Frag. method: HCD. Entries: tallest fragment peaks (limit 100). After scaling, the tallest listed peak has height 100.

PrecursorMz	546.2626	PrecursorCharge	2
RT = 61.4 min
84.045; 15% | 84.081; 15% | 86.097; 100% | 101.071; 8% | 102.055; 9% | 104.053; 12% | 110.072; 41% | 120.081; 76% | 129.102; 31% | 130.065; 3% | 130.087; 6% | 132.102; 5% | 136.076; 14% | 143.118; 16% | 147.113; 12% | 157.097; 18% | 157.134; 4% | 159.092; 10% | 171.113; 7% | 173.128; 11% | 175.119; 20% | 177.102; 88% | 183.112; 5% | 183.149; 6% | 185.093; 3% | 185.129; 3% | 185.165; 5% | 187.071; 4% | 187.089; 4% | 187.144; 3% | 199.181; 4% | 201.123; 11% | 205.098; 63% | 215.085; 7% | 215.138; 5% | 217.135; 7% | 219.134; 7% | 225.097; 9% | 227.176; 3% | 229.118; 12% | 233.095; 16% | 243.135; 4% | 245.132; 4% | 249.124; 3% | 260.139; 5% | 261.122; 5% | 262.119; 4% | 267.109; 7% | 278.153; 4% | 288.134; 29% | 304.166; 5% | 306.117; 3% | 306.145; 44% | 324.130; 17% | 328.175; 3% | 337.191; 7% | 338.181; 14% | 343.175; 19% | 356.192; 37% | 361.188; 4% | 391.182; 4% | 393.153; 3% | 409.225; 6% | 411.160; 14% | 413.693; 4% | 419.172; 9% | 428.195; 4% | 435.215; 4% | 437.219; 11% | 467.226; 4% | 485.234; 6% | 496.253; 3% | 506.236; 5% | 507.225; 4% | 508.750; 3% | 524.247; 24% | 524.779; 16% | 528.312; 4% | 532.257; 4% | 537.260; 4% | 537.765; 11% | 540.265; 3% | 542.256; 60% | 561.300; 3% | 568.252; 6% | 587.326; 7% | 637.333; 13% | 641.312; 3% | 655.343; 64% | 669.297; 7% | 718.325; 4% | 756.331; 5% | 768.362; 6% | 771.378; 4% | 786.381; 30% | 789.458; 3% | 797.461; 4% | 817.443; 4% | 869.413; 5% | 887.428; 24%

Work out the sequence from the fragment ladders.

The precursor sits at m/z 546.2626 with charge 2+, so the neutral mass is 1090.511 Da.

The y ions, taken from the C-terminus, build up from water plus a proton (19.018):
y1 132.102: +113.084 = L/I
y2 219.134: +87.032 = S
y3 356.192: +137.058 = H
y4 485.234: +129.042 = E
y5 542.256: +57.022 = G
y6 655.343: +113.087 = L/I
y7 786.381: +131.038 = M
y8 887.428: +101.047 = T
Step from the last y ion to MH+: 204.09 = a gap consistent with F + G

b series, read from the N-terminus, starting from a proton (1.007):
b2 205.098: +204.091 = a gap consistent with F + G
b3 306.145: +101.047 = T

These singly charged ions give only part of the sequence: [204.091]TMLGEHSL. Leu and Ile weigh the same, so both are written L.

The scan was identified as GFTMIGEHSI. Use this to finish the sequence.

204.091 = GF (calculated 204.090)
Its calculated mass is 1090.512 Da, and the precursor gives 1090.511.

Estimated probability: 99%
Assigned peaks:
84.045: E-H2O immonium
86.097: L/I immonium
102.055: E immonium
104.053: M immonium
110.072: H immonium
120.081: F immonium
132.102: y1
143.118: internal-IG-CO
171.113: internal-IG
177.102: a2
187.071: internal-GE
187.089: b2-H2O
201.123: y2-H2O
205.098: b2
215.085: internal-TM-H2O
217.135: internal-MI-CO
219.134: y2
225.097: internal-HS
233.095: internal-TM
245.132: internal-MI
249.124: internal-FT
267.109: internal-EH
278.153: a3
288.134: b3-H2O
306.117: internal-GEH-H2O
306.145: b3
324.130: internal-GEH
328.175: y6^2
338.181: y3-H2O
356.192: y3
411.160: internal-GEHS
419.172: b4-H2O
428.195: b8-H2O^2
435.215: y8-H2O^2
467.226: y4-H2O
485.234: y4
508.750: y9-H2O^2
524.247: y5-H2O
532.257: b5-H2O
537.260: precursor-H2O^2
542.256: y5
637.333: y6-H2O
655.343: y6
718.325: b7-H2O
768.362: y7-H2O
786.381: y7
869.413: y8-H2O
887.428: y8